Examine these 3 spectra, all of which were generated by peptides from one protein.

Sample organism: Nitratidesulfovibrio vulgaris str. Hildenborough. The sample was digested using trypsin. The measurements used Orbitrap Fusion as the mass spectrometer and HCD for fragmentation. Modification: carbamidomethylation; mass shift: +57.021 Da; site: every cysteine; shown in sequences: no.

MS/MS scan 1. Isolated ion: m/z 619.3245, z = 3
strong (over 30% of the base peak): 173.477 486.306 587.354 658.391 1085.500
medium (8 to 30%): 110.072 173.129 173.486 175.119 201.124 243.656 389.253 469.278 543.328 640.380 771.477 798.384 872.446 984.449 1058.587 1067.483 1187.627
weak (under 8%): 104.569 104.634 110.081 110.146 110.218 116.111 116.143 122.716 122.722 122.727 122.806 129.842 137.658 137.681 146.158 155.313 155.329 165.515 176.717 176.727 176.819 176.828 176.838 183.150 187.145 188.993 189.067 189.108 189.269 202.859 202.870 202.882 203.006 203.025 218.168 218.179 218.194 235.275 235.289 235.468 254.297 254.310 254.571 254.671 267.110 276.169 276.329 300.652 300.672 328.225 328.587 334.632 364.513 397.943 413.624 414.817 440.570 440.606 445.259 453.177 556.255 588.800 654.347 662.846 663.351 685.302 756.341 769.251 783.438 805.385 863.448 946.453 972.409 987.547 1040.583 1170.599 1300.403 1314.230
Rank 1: ISTMVHEADTLATPLTR
ID confidence: 0.99
Runners-up: -
Matched peaks: 110.072 is imm(H) | 173.129 is a2 | 175.119 is y1 | 201.124 is b2 | 243.656 is y4^2 | 267.110 is HE internal | 276.169 is y2 | 389.253 is y3 | 453.177 is HEAD internal | 469.278 is y4-17 | 486.306 is y4 | 587.354 is y5 | 640.380 is y6-18 | 658.391 is y6 | 662.846 is y12^2 | 663.351 is y12^2 13C | 771.477 is y7 | 798.384 is b7 | 984.449 is b9 | 987.547 is y9 | 1040.583 is y10-18 | 1058.587 is y10 | 1067.483 is b10-18 | 1085.500 is b10 | 1170.599 is y11-17 | 1187.627 is y11

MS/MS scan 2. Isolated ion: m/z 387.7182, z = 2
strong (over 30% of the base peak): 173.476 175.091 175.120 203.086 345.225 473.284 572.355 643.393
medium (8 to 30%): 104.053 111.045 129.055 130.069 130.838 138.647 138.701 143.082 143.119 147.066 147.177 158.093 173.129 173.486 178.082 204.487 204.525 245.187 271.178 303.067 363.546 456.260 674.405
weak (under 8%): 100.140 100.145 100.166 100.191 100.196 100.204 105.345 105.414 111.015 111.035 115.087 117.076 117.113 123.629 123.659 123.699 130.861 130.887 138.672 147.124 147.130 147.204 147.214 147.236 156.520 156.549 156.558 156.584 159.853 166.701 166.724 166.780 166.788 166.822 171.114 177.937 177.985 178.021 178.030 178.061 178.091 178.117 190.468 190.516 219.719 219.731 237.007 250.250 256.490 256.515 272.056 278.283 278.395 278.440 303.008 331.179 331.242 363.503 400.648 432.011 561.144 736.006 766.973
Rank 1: MAVQGLR
ID confidence: 0.99
Runners-up: -
Matched peaks: 104.053 is imm(M) | 158.093 is y1-17 | 175.091 is a2 | 175.120 is y1 | 203.086 is b2 | 271.178 is y2-17 | 345.225 is y3 | 456.260 is y4-17 | 473.284 is y4 | 572.355 is y5 | 643.393 is y6

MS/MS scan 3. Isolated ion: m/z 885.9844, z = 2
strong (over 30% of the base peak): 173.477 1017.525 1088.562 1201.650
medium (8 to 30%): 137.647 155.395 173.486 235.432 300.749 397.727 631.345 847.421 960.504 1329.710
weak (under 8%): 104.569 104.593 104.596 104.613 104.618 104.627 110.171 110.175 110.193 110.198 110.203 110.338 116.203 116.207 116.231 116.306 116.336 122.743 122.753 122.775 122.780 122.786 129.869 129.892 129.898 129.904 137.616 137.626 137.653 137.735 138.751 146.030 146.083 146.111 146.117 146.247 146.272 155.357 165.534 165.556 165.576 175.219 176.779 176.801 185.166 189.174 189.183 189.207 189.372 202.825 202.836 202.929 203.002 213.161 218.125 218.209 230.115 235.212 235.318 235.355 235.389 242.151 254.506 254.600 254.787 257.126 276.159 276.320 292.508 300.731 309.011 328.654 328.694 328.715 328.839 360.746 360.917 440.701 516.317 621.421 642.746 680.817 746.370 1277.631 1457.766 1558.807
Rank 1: VLTGAQLAGLTDDELVR
ID confidence: 0.99
Runners-up: -
Matched peaks: 185.166 is a2 | 213.161 is b2 | 230.115 is TGA internal | 242.151 is LAG internal | 257.126 is GAQ internal | 516.317 is y4 | 631.345 is y5 | 746.370 is y6 | 847.421 is y7 | 960.504 is y8 | 1017.525 is y9 | 1088.562 is y10 | 1201.650 is y11 | 1329.710 is y12 | 1457.766 is y14 | 1558.807 is y15

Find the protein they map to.
Cation-transporting ATPase, E1-E2 family (DVU_1993, Q72AJ9).

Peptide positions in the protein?
ISTMVHEADTLATPLTR (225-241), MAVQGLR (511-517), VLTGAQLAGLTDDELVR (605-621).

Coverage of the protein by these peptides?
4% (41 of 917 residues).